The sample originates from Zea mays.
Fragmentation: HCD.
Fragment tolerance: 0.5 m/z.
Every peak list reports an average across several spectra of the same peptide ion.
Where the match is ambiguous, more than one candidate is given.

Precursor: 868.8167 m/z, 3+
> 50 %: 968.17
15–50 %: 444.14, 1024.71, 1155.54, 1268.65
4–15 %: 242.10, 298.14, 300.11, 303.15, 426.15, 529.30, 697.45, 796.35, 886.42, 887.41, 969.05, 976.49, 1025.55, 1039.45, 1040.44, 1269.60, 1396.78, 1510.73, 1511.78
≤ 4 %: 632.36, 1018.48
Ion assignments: 303.15 (y2 +KR), 886.42 (y7), 1155.54 (y10 +GPD), 1268.65 (y11 +L), 1396.78 (y12 +Q), 1510.73 (y13 +N), 968.17 (y17++), 1024.71 (y18++ +L), 444.14 (b4), 426.15 (b4-H2O), 529.30 (a5), 887.41 (y7 iso1), 1269.60 (y11 iso1), 1511.78 (y13 iso1)
Suggested sequence: SLQDLLPTIINQLGPDNLENLKR - good, 90%
Chemical formula: C114H194N32O37
Calculated mass: 2603.4283 Da